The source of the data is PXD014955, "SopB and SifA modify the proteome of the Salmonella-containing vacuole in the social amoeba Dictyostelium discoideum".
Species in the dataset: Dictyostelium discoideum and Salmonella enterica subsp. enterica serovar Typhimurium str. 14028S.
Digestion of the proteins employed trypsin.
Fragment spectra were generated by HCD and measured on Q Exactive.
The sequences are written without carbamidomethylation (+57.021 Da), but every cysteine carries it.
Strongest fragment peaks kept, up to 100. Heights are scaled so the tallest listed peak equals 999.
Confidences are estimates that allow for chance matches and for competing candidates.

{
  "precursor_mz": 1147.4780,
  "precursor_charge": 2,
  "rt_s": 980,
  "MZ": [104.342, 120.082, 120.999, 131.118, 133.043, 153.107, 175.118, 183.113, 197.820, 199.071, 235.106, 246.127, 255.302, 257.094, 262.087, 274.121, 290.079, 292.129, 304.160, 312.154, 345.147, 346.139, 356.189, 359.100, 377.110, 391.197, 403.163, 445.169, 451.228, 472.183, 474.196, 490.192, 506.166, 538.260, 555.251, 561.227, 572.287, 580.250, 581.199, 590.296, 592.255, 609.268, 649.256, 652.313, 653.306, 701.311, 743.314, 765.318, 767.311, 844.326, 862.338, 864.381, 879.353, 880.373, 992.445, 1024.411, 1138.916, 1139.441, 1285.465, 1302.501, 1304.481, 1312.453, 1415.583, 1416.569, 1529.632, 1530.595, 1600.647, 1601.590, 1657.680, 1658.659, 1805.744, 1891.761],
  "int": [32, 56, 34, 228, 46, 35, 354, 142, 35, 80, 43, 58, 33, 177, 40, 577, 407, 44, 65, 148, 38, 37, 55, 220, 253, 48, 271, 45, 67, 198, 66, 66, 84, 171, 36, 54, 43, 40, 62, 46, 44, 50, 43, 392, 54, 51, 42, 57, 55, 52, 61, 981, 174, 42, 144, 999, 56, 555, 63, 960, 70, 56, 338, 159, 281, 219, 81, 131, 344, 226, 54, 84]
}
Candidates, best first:
#1 ICESFGANIYDCPDNSFER, probability 99%
Modifications: only the fixed ones; Chemical formula: C97H140N26O35S2; Theoretical neutral mass: 2292.9416 Da; Bonds covered: 15 of 18; Species: Dictyostelium discoideum; Observed mass: 2292.941 Da; Order taken from the database: I1-C2, P13-N15
Peak identities:
imm. F	120.082
imm. C(cam)	133.043
y1	175.118
int SF	235.106
a2	246.127
b2	274.121
int CE	290.079
int SFG	292.129
y2	304.160
int GANI	356.189
int CES-H2O	359.100
int CES	377.110
int NIY	391.197
b3	403.163
y3	451.228
b4-H2O	472.183
b4	490.192
y4	538.260
int PDNSF	561.227
b7	765.318
b8-NH3	862.338
y7	864.381
b8	879.353
b9	992.445
y8	1024.411
y9	1139.441
y10-NH3	1285.465
y10	1302.501
y11	1415.583
y12	1529.632
y13	1600.647
y14	1657.680